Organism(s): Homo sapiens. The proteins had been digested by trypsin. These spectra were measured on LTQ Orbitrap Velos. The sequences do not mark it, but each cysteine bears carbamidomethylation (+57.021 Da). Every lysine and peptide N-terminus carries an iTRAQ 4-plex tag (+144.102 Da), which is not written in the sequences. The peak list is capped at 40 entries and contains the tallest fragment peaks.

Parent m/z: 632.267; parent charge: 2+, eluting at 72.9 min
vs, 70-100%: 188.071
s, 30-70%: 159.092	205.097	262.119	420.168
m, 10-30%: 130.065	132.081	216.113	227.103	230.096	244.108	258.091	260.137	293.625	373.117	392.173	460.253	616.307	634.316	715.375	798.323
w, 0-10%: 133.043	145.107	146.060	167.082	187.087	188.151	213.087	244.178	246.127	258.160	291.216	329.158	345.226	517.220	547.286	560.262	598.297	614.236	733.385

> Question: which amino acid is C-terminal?
Tryptophan, W.

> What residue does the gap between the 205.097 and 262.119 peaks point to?
That is a gap of 57.022, so it matches glycine (G) (residue mass 57.021).

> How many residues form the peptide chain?
A total of 9 residues.

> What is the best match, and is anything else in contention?
1) DCPDPCIGW | firm

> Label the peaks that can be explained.
205.10 → y1
262.12 → y2
260.14 → b1
420.17 → b2
517.22 → b3
187.09 → y1-H2O
244.11 → y2-H2O
614.24 → b4-H2O
392.17 → a2
373.12 → int CPD
133.04 → immonium C(cam)
159.09 → immonium W

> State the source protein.
Acid ceramidase (ASAH1, Q13510), residues 387 to 395.